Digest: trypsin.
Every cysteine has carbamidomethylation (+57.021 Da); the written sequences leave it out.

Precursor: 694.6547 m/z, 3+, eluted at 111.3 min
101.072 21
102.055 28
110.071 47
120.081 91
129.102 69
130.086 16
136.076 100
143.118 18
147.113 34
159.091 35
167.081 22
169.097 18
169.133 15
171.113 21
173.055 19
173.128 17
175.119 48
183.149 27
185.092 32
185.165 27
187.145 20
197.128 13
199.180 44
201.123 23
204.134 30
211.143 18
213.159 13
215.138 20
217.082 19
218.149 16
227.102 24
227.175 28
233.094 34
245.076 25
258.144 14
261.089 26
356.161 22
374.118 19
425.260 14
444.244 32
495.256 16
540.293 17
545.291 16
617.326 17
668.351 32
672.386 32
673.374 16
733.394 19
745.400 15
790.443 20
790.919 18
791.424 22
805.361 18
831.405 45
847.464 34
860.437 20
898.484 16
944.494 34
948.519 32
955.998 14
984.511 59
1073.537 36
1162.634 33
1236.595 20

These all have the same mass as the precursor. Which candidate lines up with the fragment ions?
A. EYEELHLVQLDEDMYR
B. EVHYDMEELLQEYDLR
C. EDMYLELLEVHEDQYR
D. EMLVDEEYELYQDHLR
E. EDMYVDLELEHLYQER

EMLVDEEYELYQDHLR, candidate D.

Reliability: high
Fragment annotation:
136.076  immonium Y
175.119  y1
110.071  immonium H
831.405  y6
1073.537  y8
233.094  a2
944.494  y7
668.351  y5
102.055  a1
261.089  b2
356.161  b3-H2O
101.072  immonium Q
1236.595  y9
374.118  int(DEE)
805.361  y12^2+
540.293  y4
425.260  y3